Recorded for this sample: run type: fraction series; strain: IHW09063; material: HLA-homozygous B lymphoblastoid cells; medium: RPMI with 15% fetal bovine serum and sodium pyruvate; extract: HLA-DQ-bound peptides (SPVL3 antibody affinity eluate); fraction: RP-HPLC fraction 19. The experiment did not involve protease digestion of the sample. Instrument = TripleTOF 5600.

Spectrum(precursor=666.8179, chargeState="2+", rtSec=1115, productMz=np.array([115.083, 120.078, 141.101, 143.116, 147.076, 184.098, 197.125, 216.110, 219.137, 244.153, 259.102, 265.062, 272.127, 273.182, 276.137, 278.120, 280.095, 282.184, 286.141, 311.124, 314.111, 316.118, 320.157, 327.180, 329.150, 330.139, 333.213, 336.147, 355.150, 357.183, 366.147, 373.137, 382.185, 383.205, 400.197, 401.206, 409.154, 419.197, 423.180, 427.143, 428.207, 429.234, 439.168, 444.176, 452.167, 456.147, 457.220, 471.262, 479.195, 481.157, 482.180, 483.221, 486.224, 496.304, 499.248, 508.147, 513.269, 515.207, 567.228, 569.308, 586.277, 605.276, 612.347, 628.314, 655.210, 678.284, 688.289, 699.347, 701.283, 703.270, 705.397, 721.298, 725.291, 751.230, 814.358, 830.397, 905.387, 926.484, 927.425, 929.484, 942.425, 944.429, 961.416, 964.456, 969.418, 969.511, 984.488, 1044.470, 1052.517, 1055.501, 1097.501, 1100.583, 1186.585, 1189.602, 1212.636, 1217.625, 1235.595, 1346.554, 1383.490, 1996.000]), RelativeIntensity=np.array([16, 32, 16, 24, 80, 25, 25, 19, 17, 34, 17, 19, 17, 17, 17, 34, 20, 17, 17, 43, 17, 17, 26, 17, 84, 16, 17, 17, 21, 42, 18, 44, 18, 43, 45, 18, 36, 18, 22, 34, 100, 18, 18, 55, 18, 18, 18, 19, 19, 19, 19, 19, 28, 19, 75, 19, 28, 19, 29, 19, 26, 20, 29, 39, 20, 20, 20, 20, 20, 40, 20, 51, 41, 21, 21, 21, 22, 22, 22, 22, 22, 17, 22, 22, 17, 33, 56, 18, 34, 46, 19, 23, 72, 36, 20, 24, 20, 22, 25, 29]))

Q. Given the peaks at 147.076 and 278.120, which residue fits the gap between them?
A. The gap amounts to 131.044; the matching residue is methionine (M) at residue mass 131.040.

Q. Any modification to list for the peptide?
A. None to report.

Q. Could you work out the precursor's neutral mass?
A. The expression (m/z − 1.00728) × 2 evaluates to 1331.621 Da.

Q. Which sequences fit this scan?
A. AVDAAAIQDEAMQ [99%]

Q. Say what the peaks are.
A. {"147.076": "y1", "278.120": "y2", "721.298": "y6", "905.387": "y8", "286.141": "b3", "357.183": "b4", "428.207": "b5", "499.248": "b6", "612.347": "b7", "984.488": "b10", "1055.501": "b11", "1186.585": "b12", "703.270": "y6-H2O", "143.116": "a2", "471.262": "a6", "316.118": "internal DEA", "329.150": "internal DAAA", "373.137": "internal QDE", "444.176": "internal QDEA", "486.224": "internal IQDE"}

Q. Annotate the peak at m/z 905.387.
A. The ion y8 gives the peak at m/z 905.387; it corresponds to the last 8 residues (AIQDEAMQ), charge 1+.

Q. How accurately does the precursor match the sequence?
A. The deviation from the calculated m/z of 666.8086 is +13.9 ppm.

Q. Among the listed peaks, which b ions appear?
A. b3, b4, b5, b6, b7, b10, b11 and b12.

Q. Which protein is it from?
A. Galactosylceramide sulfotransferase (GAL3ST1, Q99999), residues 351 to 363.